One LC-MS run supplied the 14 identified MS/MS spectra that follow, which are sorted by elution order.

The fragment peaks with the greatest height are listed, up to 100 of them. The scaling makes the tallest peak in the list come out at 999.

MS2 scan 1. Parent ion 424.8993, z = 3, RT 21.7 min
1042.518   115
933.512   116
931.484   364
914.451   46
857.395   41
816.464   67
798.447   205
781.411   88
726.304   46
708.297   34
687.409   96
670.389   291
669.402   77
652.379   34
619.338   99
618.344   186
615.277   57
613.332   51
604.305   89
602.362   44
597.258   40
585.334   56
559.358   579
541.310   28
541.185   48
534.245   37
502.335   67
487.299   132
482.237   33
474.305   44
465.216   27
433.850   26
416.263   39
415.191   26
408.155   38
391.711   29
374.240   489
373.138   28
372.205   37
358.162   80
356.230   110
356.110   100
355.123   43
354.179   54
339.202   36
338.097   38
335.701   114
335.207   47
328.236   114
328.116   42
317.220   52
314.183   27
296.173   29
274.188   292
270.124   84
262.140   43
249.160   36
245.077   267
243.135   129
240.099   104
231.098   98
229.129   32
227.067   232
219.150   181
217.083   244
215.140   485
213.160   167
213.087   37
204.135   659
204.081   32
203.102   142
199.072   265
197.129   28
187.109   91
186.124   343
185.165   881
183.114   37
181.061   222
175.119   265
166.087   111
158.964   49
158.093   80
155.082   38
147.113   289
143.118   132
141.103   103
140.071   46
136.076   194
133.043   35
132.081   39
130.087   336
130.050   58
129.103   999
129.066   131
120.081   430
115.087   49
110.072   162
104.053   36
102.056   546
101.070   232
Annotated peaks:
y1+	147.113
y2+	204.135
y3+	317.220
y4+	374.240
y5+	502.335
y6+	559.358
y7+	687.409
y8+	816.464
y9+	931.484
y10+++	354.179
b2+	213.160
y1-H2O+	129.103
y1-NH3+	130.087
y2-H2O+	186.124
y2-NH3+	187.109
y4-H2O+	356.230
y7-NH3+	670.389
y7-NH3++	335.701
y8-H2O+	798.447
y9-NH3+	914.451
y10-H2O+	1042.518
a2+	185.165
QGK internal	314.183
DEQ-H2O internal	355.123
LED internal	358.162
DEQ internal	373.138
immonium Q	101.070
immonium E	102.056
Plausible peptides:
1. VLEDEQGKGIGK	0.99

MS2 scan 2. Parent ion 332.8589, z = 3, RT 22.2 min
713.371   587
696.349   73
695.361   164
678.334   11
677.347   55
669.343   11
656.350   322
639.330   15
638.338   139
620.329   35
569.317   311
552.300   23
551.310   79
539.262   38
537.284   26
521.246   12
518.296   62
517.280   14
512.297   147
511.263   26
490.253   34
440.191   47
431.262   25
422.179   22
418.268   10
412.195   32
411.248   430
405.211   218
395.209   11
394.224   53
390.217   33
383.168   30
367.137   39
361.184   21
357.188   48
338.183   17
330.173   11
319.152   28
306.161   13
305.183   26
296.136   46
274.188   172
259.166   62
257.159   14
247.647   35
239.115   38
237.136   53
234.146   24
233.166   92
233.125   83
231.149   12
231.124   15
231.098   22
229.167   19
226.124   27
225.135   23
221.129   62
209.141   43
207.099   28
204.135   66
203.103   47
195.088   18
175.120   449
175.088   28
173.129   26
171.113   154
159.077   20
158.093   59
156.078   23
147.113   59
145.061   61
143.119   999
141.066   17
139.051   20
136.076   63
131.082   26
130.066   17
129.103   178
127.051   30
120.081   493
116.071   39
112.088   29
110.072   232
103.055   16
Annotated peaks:
y1+	175.120
y2+	274.188
y3+	411.248
y4+	512.297
y5+	569.317
y6+	656.350
y7+	713.371
y7++	357.188
b2+	171.113
y1-NH3+	158.093
y2-NH3+	257.159
y3-NH3+	394.224
y4-H2O++	247.647
y5-H2O+	551.310
y6-H2O+	638.338
y7-H2O+	695.361
y7-NH3+	696.349
a2+	143.119
GS-H2O internal	127.051
GT-CO internal	131.082
GT-H2O internal	141.066
GS internal	145.061
GT internal	159.077
HV-CO internal	209.141
HV internal	237.136
TH internal	239.115
GTH internal	296.136
THV internal	338.183
SGTH internal	383.168
immonium H	110.072
immonium R-NH3	112.088
Plausible peptides:
1. GIIGSGTHVR	0.99

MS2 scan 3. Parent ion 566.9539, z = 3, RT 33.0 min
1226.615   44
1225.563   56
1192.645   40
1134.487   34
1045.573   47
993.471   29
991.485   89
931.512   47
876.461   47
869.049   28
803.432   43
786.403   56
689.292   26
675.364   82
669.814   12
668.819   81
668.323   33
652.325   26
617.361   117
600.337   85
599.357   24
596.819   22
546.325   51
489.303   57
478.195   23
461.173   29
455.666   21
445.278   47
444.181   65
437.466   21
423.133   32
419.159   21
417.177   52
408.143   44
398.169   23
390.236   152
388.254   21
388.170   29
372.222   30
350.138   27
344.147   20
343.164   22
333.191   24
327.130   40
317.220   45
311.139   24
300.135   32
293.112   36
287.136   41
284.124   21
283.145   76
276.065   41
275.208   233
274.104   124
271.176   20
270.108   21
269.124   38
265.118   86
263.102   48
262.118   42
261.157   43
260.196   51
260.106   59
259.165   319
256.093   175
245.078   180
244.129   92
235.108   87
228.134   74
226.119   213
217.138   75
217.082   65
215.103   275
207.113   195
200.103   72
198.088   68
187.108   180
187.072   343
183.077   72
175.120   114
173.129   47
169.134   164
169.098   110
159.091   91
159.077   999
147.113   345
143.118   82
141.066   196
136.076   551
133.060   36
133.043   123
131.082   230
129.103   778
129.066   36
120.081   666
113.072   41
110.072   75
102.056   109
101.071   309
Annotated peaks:
y1+	147.113
y2+	260.196
y3+	317.220
y4+	388.254
y5+	445.278
y6+	546.325
y7+	675.364
y8+	803.432
y9+	931.512
y10+	1045.573
y11+	1192.645
y11++	596.819
b2+	215.103
b3+	344.147
y1-H2O+	129.103
y8-NH3+	786.403
a2+	187.108
TGAG internal	287.136
DEY internal	408.143
immonium Q	101.071
immonium E	102.056
immonium F	120.081
immonium Y	136.076
Plausible peptides:
1. VDEYFNKQETGAGIK	0.99
Likely interfering peptide: DASAQSFDC(+57.02)VQVDKK (3+, m/z 566.60): b2+ 187.072, b3+ 274.104, y2+ 275.208, y3+ 390.236, y4+ 489.303, y5+ 617.361, y7+ 876.461, y8+ 991.485

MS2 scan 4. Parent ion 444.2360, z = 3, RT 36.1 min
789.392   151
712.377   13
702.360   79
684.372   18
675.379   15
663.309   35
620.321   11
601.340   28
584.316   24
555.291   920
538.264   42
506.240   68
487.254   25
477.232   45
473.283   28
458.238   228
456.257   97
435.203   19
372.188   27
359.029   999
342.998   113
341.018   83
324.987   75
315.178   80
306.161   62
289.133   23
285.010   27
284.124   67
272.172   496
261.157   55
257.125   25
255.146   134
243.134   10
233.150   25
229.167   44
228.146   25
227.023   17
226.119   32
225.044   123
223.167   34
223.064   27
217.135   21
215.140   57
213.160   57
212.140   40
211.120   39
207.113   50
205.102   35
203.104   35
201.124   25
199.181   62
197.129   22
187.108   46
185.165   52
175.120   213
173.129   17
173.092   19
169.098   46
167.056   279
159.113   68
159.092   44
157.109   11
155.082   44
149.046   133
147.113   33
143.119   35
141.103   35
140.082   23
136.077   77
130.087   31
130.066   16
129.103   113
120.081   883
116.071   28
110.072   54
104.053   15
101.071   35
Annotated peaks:
y1+	175.120
y2+	306.161
y3+	435.203
y4+	506.240
b2+	228.146
b4+	456.257
b5+	584.316
b6+	712.377
y1-H2O+	157.109
y2-NH3+	289.133
b2-NH3+	211.120
immonium Q	101.071
immonium M	104.053
Plausible peptides:
1. ARIDQQLAEMR	0.90

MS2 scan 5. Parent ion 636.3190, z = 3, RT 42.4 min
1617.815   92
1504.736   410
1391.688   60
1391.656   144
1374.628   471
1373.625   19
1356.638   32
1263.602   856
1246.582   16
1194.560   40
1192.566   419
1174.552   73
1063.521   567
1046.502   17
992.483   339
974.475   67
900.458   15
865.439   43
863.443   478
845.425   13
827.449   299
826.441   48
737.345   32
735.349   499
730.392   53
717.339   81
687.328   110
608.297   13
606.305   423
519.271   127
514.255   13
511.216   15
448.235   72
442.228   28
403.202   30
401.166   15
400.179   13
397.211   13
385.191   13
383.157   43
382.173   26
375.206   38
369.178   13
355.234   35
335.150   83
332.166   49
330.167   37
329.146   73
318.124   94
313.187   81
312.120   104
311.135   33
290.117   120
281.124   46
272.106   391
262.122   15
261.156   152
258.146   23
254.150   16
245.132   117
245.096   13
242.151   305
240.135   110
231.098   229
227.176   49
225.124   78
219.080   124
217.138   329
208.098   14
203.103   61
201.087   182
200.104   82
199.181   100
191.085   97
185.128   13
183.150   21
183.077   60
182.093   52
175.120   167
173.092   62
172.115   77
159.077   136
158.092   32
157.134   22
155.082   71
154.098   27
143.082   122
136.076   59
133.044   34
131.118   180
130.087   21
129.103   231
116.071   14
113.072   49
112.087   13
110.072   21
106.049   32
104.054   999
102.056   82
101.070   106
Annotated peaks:
y1+	175.120
y2+	335.150
y3+	448.235
y4+	519.271
y5+	606.305
y6+	735.349
y7+	863.443
y8+	992.483
y9+	1063.521
y10+	1192.566
y11+	1263.602
y12+	1391.656
y13+	1504.736
y14+	1617.815
b2+	159.077
b3+	290.117
b4+	403.202
y1-NH3+	158.092
y2-NH3+	318.124
y6-H2O+	717.339
y7-H2O+	845.425
y8-H2O+	974.475
y9-NH3+	1046.502
y10-H2O+	1174.552
y11-NH3+	1246.582
y12-NH3+	1374.628
y12-H2O++	687.328
b3-H2O+	272.106
b4-H2O+	385.191
a3+	262.122
a4+	375.206
AI-CO internal	157.134
AE-CO internal	173.092
AE-H2O internal	183.077
AI internal	185.128
SM-CO internal	191.085
IL-CO internal	199.181
QA internal	200.104
AE internal	201.087
MI-CO internal	217.138
SM internal	219.080
IL internal	227.176
EK-H2O internal	240.135
LQ internal	242.151
MI internal	245.132
EK internal	258.146
QAE-H2O internal	311.135
LQA internal	313.187
QAE internal	329.146
SMI internal	332.166
ILQ internal	355.234
AEAE internal	401.166
LQAE internal	442.228
immonium Q	101.070
immonium E	102.056
immonium M	104.054
immonium R-NH3	112.087
immonium C(cam)	133.044
Plausible peptides:
1. ASMILQAEAEKESAIC(+57.02)R	0.99

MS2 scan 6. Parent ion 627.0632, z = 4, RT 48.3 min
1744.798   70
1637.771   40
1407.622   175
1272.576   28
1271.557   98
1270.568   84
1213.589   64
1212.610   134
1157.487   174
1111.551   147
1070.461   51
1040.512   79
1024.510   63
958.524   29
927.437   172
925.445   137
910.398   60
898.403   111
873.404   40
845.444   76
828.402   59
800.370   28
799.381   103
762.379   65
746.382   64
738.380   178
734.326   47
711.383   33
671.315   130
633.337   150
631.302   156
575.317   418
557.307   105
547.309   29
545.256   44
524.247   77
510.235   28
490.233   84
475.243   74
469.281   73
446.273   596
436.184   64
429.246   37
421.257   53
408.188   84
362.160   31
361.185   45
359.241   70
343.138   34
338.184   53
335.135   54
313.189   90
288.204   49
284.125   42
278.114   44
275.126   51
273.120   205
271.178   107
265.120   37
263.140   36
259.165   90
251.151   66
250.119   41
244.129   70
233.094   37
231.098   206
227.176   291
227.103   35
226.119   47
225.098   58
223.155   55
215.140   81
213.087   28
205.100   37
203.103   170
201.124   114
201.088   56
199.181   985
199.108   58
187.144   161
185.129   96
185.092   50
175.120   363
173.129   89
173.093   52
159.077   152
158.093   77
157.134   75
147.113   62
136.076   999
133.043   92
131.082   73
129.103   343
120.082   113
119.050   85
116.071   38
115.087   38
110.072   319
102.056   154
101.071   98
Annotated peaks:
y1+	175.120
y2+	288.204
y3+	359.241
y4+	446.273
y5+	575.317
y6+	738.380
y7+	898.403
y9+	1070.461
y10+	1157.487
y11+	1270.568
y12+	1407.622
y15+	1744.798
y19++++	545.256
b2+	227.176
y1-NH3+	158.093
y2-NH3+	271.178
y4-NH3+	429.246
y5-H2O+	557.307
y6-NH3++	361.185
a2+	199.181
TG-CO internal	131.082
AL-CO internal	157.134
TG internal	159.077
LS-CO internal	173.129
AL internal	185.129
IT-CO internal	187.144
LS internal	201.124
IT internal	215.140
HL-CO internal	223.155
SH internal	225.098
NY-CO internal	250.119
HL internal	251.151
YV internal	263.140
TGN internal	273.120
HH internal	275.126
NY internal	278.114
GNY internal	335.135
LSH internal	338.184
SHH internal	362.160
TGNY internal	436.184
LSHH internal	475.243
immonium E	102.056
immonium H	110.072
immonium C(cam)	133.043
immonium Y	136.076
Plausible peptides:
1. IITGNYVLSHHLSGDC(+57.02)YESALR	0.99
Likely interfering peptide: LLAEDKTAIQQFYGER (3+, m/z 628.00): y4+ 524.247, y5+ 671.315, y7+ 927.437, y8+ 1040.512, y9+ 1111.551, y10+ 1212.610

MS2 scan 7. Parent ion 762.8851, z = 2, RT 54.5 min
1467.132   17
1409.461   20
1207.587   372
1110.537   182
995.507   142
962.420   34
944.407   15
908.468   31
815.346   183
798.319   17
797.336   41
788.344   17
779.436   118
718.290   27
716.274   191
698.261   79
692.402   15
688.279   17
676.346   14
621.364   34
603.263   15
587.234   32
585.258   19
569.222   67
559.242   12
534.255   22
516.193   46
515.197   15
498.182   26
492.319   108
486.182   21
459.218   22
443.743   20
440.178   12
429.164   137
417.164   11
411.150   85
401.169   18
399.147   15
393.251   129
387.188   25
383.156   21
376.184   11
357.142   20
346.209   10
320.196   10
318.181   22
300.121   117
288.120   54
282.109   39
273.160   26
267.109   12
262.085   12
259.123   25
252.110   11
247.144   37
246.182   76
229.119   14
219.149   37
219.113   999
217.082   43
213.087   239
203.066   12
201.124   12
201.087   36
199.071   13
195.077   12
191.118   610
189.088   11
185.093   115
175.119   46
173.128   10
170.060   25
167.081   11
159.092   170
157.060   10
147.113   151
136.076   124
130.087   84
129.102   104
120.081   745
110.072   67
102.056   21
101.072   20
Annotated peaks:
y1+	147.113
y2+	246.182
y3+	393.251
y4+	492.319
y5+	621.364
y6+	692.402
y7+	779.436
y8+	908.468
y9+	995.507
y10+	1110.537
y11+	1207.587
b2+	219.113
b3+	318.181
y1-H2O+	129.102
y1-NH3+	130.087
a2+	191.118
PD-CO internal	185.093
SE-CO internal	189.088
SE-H2O internal	199.071
AE internal	201.087
EV-CO internal	201.124
DS internal	203.066
PD internal	213.087
SE internal	217.082
VF-CO internal	219.149
EV internal	229.119
VF internal	247.144
PDS-H2O internal	282.109
ESA internal	288.120
PDS internal	300.121
SAEV internal	387.188
ESAE internal	417.164
PDSE internal	429.164
PDSES internal	516.193
PDSESA internal	587.234
immonium E	102.056
immonium F	120.081
Plausible peptides:
1. FAVPDSESAEVFVK	0.99

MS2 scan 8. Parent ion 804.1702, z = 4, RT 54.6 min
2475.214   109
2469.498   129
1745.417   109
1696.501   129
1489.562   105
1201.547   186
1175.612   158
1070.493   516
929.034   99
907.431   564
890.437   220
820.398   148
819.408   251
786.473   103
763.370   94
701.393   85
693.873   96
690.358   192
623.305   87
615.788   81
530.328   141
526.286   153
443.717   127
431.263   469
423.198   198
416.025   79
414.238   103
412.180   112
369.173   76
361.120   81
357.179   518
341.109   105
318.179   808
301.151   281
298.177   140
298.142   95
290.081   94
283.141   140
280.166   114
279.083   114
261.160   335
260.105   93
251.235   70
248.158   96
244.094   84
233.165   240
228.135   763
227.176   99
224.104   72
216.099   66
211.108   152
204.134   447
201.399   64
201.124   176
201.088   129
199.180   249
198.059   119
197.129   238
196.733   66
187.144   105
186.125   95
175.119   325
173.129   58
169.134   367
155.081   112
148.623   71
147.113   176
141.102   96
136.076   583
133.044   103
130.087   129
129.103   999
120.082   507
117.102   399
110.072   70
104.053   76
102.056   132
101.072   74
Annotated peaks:
y1+	147.113
y2+	204.134
y3+	318.179
y4+	431.263
y5+	530.328
y6+	690.358
y7+	819.408
y8+	890.437
y11++	615.788
b2+	228.135
b3+	357.179
b12++	701.393
y1-H2O+	129.103
y1-NH3+	130.087
y2-H2O+	186.125
y3-NH3+	301.151
y4-NH3+	414.238
b2-NH3+	211.108
PVT-H2O internal	280.166
PVT internal	298.177
AEC(+57.02) internal	361.120
PNEA internal	412.180
PVTLD internal	526.286
immonium Q	101.072
immonium E	102.056
immonium C(cam)	133.044
immonium Y	136.076
Plausible peptides:
1. VQELKDQGLYKVPVTLDGPNEAEC(+57.02)VINGK	0.90

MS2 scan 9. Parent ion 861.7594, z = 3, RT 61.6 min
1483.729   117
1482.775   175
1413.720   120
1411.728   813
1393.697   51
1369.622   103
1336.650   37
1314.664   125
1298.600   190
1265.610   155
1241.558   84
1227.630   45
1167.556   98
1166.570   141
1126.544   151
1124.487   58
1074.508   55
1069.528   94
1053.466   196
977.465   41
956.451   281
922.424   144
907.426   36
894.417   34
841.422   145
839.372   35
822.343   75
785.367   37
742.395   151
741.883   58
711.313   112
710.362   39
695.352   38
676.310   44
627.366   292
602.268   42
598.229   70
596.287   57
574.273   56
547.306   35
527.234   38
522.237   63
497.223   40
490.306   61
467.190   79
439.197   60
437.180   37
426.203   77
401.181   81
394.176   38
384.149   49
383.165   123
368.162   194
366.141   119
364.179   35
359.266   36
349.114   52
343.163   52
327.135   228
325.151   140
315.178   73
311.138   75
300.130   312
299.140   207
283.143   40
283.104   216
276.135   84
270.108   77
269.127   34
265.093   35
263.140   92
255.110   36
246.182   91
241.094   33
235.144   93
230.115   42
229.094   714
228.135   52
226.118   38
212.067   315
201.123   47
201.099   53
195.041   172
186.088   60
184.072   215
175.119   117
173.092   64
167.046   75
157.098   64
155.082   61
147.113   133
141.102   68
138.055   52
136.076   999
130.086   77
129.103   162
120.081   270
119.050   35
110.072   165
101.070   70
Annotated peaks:
y1+	147.113
y2+	246.182
y3+	359.266
y4+	490.306
y5+	627.366
y6+	742.395
y11+	1227.630
y12+	1314.664
y13+	1411.728
y14+	1482.775
y14++	741.883
b2+	229.094
b3+	300.130
b4+	401.181
b7+	676.310
b8+	839.372
y1-H2O+	129.103
y1-NH3+	130.086
b2-NH3+	212.067
b3-NH3+	283.104
b4-H2O+	383.165
b4-NH3+	384.149
b8-NH3+	822.343
a2+	201.099
AT-H2O internal	155.082
AT internal	173.092
NA internal	186.088
TAG internal	230.115
YV-CO internal	235.144
YV internal	263.140
AGF internal	276.135
FY-CO internal	283.143
YY-CO internal	299.140
FY internal	311.138
YY internal	327.135
PSGT internal	343.163
GFY internal	368.162
YYV internal	426.203
AGFY internal	439.197
DVDH internal	467.190
immonium H	110.072
immonium F	120.081
immonium Y	136.076
Plausible peptides:
1. NNATAGFYYVAPSGTIDVDHMIVK	0.99

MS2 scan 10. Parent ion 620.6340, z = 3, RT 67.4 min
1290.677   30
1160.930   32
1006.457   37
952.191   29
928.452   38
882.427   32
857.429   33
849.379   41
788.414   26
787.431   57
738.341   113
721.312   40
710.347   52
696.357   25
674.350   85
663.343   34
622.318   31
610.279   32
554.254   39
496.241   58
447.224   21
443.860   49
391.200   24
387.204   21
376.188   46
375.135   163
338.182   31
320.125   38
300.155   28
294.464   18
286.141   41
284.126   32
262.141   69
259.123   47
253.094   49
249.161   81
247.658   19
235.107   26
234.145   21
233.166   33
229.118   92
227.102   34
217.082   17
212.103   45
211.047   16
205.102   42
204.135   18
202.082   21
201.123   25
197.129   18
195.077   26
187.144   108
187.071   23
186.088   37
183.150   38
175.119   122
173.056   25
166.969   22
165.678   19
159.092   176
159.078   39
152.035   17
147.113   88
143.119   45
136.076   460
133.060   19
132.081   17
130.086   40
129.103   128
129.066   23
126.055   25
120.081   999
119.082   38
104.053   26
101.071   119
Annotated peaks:
y1+	147.113
y2+	262.141
y4+	496.241
y5+	610.279
y6+	738.341
b2+	173.056
b3+	320.125
y1-H2O+	129.103
y1-NH3+	130.086
y3-H2O+	391.200
y6-NH3+	721.312
y7-NH3+	849.379
DA-CO internal	159.078
DA internal	187.071
LD-CO internal	201.123
NS internal	202.082
LD internal	229.118
SF internal	235.107
DAV internal	286.141
LDA internal	300.155
DFL internal	376.188
FLDA internal	447.224
immonium Q	101.071
immonium F	120.081
immonium Y	136.076
Plausible peptides:
1. GDFLDAVYLQQNSFDK	0.90

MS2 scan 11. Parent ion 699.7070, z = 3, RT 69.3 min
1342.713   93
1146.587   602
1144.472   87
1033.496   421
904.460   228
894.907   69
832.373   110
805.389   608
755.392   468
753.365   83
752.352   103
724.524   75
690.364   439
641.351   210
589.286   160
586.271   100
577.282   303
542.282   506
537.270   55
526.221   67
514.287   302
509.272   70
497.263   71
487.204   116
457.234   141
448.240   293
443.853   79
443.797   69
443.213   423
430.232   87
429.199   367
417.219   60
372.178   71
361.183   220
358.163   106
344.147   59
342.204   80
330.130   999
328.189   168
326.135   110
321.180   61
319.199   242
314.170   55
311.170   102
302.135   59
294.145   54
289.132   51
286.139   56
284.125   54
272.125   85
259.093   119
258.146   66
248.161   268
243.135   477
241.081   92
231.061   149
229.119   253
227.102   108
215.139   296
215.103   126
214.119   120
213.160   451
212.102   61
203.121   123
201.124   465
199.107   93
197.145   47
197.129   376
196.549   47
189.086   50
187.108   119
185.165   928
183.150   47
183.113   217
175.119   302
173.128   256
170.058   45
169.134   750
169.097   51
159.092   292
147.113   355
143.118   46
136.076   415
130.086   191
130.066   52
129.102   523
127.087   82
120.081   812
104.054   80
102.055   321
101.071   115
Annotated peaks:
y1+	147.113
y2+	248.161
y3+	319.199
y4+	448.240
y5+	577.282
y6+	690.364
y7+	805.389
y8+	904.460
y9+	1033.496
y10+	1146.587
y12+	1342.713
b2+	213.160
b3+	328.189
b4+	443.213
b5+	542.282
b6+	641.351
b7+	755.392
y1-H2O+	129.102
y1-NH3+	130.086
y4-H2O+	430.232
a2+	185.165
a5+	514.287
EAT-H2O internal	284.125
EAT internal	302.135
VNP internal	311.170
DVV internal	314.170
EVD-H2O internal	326.135
VDD internal	330.130
VLE internal	342.204
EVD internal	344.147
DIE internal	358.163
IEE internal	372.178
VDDV internal	429.199
DIEE internal	487.204
immonium E	102.055
Plausible peptides:
1. IVDDVVNPVLEVDIEEATK	0.99

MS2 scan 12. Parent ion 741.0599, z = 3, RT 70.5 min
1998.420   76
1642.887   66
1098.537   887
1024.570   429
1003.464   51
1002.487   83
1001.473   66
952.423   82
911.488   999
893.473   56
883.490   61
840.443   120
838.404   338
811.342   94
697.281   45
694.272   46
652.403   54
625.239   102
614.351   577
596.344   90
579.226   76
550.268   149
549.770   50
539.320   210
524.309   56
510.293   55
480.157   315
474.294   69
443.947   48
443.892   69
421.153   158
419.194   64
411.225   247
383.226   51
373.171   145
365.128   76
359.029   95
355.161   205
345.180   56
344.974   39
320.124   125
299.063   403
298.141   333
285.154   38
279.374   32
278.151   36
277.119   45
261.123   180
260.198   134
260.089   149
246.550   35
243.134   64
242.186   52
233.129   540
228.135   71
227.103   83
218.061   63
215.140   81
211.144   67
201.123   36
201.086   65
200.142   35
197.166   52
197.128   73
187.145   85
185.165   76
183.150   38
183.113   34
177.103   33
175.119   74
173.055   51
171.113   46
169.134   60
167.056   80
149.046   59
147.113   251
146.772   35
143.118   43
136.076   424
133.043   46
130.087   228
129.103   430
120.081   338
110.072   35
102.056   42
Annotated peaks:
y1+	147.113
y2+	260.198
y4+	474.294
y7+	838.404
y8+	1001.473
y9+	1098.537
y9++	549.770
b2+	173.055
b3+	260.089
b4+	373.171
b6+	614.351
b8+	840.443
b9+	911.488
b10+	1024.570
y1-H2O+	129.103
y1-NH3+	130.087
y2-H2O+	242.186
b4-H2O+	355.161
b6-H2O+	596.344
b9-H2O+	893.473
a4+	345.180
a9+	883.490
VP-CO internal	169.134
SI-H2O internal	183.113
IP-CO internal	183.150
VP internal	197.128
EA internal	201.086
SI internal	201.123
IP internal	211.144
C(+57.02)G internal	218.061
PE internal	227.103
PY-CO internal	233.129
PY internal	261.123
PEA internal	298.141
GFD internal	320.124
C(+57.02)GF internal	365.128
IPEA internal	411.225
GFDV internal	419.194
PYC(+57.02) internal	421.153
C(+57.02)GFD internal	480.157
PEALV internal	510.293
immonium E	102.056
immonium F	120.081
immonium C(cam)	133.043
immonium Y	136.076
Plausible peptides:
1. DGSIKIPEALVPYC(+57.02)GFDVIK	0.99

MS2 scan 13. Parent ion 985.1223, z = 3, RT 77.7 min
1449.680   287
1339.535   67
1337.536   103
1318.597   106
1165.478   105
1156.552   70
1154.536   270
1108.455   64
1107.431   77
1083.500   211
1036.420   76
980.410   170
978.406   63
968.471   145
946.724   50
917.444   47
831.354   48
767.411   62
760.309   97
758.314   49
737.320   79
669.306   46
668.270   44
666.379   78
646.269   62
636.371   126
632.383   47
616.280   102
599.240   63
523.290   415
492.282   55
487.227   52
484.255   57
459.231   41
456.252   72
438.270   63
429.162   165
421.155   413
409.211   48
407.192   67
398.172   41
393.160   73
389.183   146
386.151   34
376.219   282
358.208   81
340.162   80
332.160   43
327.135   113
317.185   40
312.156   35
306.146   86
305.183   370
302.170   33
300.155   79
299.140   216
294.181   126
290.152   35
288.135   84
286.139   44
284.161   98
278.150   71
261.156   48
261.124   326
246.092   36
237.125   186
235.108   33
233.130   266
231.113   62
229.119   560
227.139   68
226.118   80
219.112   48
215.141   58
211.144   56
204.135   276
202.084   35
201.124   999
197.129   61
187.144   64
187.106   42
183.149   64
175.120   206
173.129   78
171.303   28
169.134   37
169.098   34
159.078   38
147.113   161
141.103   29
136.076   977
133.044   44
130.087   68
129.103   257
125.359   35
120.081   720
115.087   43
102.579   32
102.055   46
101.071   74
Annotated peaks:
y1+	147.113
y2+	204.135
y3+	305.183
y4+	376.219
y5+	523.290
y6+	636.371
y7+	767.411
y9+	968.471
y10+	1083.500
y11+	1154.536
b2+	229.119
b3+	300.155
y1-H2O+	129.103
y1-NH3+	130.087
y2-NH3+	187.106
y4-H2O+	358.208
y23-H2O++	1318.597
a2+	201.124
AP-CO internal	141.103
TG internal	159.078
AP internal	169.098
LT-CO internal	187.144
LT-H2O internal	197.129
SN internal	202.084
LT internal	215.141
FA internal	219.112
PQ internal	226.118
PY-CO internal	233.130
YA internal	235.108
NM internal	246.092
PY internal	261.124
SLT-H2O internal	284.161
SLT internal	302.170
APY internal	332.160
PQN internal	340.162
C(+57.02)PQ internal	386.151
PYC(+57.02) internal	421.155
PQNF internal	487.227
PYC(+57.02)PQ internal	646.269
PYC(+57.02)PQN internal	760.309
immonium Q	101.071
immonium E	102.055
immonium F	120.081
immonium C(cam)	133.044
immonium Y	136.076
Plausible peptides:
1. DIAPYC(+57.02)PQNFESLTYADSNMLFATGK	0.90
Likely interfering peptide: YYAPLLNIDLTIVQGDGQNESSC(+57.02)LDR (3+, m/z 985.48): y1+ 175.120, b2+ 327.135, b3+ 398.172, y6+ 737.320, y8+ 980.410, y12+ 1337.536

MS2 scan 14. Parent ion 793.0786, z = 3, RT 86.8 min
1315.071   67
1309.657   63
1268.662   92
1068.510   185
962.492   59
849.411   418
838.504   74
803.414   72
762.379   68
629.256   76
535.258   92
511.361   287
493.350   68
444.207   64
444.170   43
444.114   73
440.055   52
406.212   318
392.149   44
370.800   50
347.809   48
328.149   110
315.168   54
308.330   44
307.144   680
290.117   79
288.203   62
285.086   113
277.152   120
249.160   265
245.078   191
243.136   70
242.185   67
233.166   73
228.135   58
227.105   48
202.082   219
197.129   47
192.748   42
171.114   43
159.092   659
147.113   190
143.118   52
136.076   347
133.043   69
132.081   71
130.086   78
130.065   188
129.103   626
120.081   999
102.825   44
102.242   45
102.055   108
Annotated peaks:
y1+	147.113
y2+	307.144
y3+	406.212
y4+	535.258
y6+	762.379
y7+	849.411
y8+	962.492
b2+	171.114
b5+	511.361
b8+	838.504
b11+	1268.662
y1-H2O+	129.103
y1-NH3+	130.086
y2-NH3+	290.117
b5-H2O+	493.350
a2+	143.118
VP internal	197.129
SN internal	202.082
PE internal	227.105
NL internal	228.135
LK internal	242.185
LE internal	243.136
DE internal	245.078
ISN internal	315.168
PET internal	328.149
SNLE internal	444.207
PETWD internal	629.256
immonium E	102.055
immonium F	120.081
immonium C(cam)	133.043
immonium W	159.092
Plausible peptides:
1. LGLKVPETWDEFISNLEVC(+57.02)K	0.99

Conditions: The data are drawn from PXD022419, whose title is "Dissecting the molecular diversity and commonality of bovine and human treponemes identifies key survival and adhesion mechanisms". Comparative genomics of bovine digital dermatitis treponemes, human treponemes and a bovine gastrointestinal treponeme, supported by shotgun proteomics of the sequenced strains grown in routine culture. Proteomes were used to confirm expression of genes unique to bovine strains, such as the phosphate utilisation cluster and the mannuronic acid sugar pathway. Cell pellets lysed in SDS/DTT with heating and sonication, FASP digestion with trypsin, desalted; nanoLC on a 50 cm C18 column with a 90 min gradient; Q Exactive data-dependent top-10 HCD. Sample details: material: cell pellet. Cleavage enzyme: trypsin. Run on Q Exactive.